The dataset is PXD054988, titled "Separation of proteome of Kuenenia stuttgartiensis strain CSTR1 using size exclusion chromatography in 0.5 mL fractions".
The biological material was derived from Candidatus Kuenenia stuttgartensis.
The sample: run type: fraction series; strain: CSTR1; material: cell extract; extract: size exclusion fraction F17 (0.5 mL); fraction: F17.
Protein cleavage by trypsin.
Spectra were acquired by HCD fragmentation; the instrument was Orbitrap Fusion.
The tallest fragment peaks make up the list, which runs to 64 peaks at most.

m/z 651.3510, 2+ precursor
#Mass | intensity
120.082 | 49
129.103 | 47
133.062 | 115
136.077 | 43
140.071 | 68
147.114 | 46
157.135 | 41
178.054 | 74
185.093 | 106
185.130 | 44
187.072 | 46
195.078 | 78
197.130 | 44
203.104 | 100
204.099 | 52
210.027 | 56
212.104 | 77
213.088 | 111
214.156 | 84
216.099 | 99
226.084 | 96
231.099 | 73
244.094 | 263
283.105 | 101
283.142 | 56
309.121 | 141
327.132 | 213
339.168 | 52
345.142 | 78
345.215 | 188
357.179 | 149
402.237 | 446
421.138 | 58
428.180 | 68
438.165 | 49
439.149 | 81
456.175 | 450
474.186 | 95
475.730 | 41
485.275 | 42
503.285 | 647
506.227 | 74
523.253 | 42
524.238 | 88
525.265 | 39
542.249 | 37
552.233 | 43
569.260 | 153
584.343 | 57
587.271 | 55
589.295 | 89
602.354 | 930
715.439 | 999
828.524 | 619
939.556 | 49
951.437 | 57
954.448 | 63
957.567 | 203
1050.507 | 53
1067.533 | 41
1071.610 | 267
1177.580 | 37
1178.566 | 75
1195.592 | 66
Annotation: 129.103 (y1-18); 147.114 (y1); 203.104 (a2); 213.088 (b2-18); 216.099 (TN internal); 226.084 (NE-18 internal); 231.099 (b2); 244.094 (NE internal); 327.132 (b3-18); 339.168 (NEL-18 internal); 345.142 (b3); 345.215 (y3); 357.179 (NEL internal); 402.237 (y4); 456.175 (b4-18); 474.186 (b4); 485.275 (y5-18); 503.285 (y5); 569.260 (b5-18); 584.343 (y6-18); 587.271 (b5); 602.354 (y6); 715.439 (y7); 828.524 (y8); 939.556 (y9-18); 957.567 (y9); 1071.610 (y10)
Call: ETNELIVTGPTK
How sure: very strong, 99%
PTMs: none | Explained intensity: 73% | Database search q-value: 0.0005 | Neutral mass: 1300.687 Da | Order not fixed by the main ion series: E1-T2, P10-T11